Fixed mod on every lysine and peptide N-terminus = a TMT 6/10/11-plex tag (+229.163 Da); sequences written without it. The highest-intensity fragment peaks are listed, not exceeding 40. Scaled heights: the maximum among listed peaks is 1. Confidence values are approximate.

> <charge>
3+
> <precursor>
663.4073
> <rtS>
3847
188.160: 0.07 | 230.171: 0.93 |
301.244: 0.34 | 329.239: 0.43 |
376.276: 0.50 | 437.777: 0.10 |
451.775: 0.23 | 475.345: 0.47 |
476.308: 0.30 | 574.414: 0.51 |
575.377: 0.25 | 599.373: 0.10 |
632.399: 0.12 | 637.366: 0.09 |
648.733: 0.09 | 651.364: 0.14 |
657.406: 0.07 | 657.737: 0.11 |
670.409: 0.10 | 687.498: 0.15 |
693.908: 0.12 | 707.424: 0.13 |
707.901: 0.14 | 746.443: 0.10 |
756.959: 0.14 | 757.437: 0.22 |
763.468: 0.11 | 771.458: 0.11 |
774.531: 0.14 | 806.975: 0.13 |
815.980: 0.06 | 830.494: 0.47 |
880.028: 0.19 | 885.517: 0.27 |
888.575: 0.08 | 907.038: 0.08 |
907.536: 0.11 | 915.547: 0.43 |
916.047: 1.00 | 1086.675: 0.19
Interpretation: VFVGNRPTNSIVVK - 99%
Modified residues: only the fixed ones
Formula: C85[13C]8H156N22[15N]2O23
Mass error: +0.8 ppm
Matched intensity: 70%
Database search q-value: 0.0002
From protein: Glucose-6-phosphate isomerase (Pgi, P52029)
Position in protein: 471-484
Protein's organism: Drosophila melanogaster
Order not shown by the fragments: P7-T8
Ions assigned: 230.171 tag ion | 301.244 a1 | 329.239 b1 | 376.276 y1 | 451.775 b6 2+ | 475.345 y2 | 476.308 b2 | 574.414 y3 | 575.377 b3 | 632.399 b4 | 651.364 b10 2+ | 657.406 prec-H2O 3+ | 657.737 prec-NH3 3+ | 687.498 y4 | 707.424 y11 2+ | 707.901 b11 2+ | 746.443 b5 | 756.959 y12 2+ | 757.437 b12 2+ | 774.531 y5 | 806.975 b13 2+ | 830.494 y13 2+ | 885.517 b6-NH3 | 888.575 y6 | 1086.675 y8

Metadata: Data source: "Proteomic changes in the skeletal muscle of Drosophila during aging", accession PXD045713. Biological source: Drosophila melanogaster. Experimental condition: run type: fraction series; strain: w1118; material: thorax (skeletal muscle), male; mixed conditions: age 1 week and 8 weeks; fraction: 14. Peptides were produced with trypsin as the protease. Which instrument and fragmentation? Orbitrap Fusion and HCD.